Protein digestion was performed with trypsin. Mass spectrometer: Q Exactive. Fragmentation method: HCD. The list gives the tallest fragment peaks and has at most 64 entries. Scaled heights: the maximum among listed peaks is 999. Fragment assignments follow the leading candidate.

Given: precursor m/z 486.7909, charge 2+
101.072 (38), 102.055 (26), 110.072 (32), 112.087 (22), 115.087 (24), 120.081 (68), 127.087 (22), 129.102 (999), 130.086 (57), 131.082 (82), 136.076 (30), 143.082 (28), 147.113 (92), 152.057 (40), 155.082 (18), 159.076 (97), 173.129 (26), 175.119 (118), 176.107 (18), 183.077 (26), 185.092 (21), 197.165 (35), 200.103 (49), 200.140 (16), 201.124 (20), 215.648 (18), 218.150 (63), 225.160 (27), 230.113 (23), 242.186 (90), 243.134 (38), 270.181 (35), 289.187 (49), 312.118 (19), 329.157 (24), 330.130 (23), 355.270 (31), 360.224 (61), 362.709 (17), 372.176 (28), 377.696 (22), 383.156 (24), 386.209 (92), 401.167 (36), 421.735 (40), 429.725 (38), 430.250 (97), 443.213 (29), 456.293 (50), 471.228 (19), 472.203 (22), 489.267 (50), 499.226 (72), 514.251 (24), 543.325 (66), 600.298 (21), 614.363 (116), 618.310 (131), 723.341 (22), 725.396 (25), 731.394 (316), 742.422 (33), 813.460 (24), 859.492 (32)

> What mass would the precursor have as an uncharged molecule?
Take the m/z, subtract 1.00728, multiply what remains by 2, and you get 971.567 Da.

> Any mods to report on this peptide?
No, none.

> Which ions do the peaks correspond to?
{"147.11": "y1", "218.15": "y2", "289.19": "y3", "360.22": "y4", "489.27": "y5", "618.31": "y6", "731.39": "y7", "859.49": "y8", "430.25": "y8++", "242.19": "b2", "355.27": "b3", "129.10": "y1-H2O", "130.09": "y1-NH3", "200.14": "y2-H2O", "201.12": "y2-NH3", "600.30": "y6-H2O", "421.74": "y8-NH3++", "225.16": "b2-NH3", "312.12": "int(EEA-H2O)", "330.13": "int(EEA)", "372.18": "int(IEE)", "401.17": "int(EEAA)", "443.21": "int(IEEA)", "102.06": "Imm-E"}

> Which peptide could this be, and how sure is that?
LKIEEAAAK (99%)

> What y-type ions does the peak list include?
y1, y2, y3, y4, y5, y6, y7 and y8.

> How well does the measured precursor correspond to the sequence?
Taking 486.7898 as the calculated m/z, the error equals +2.2 ppm.

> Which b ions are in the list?
b2 and b3.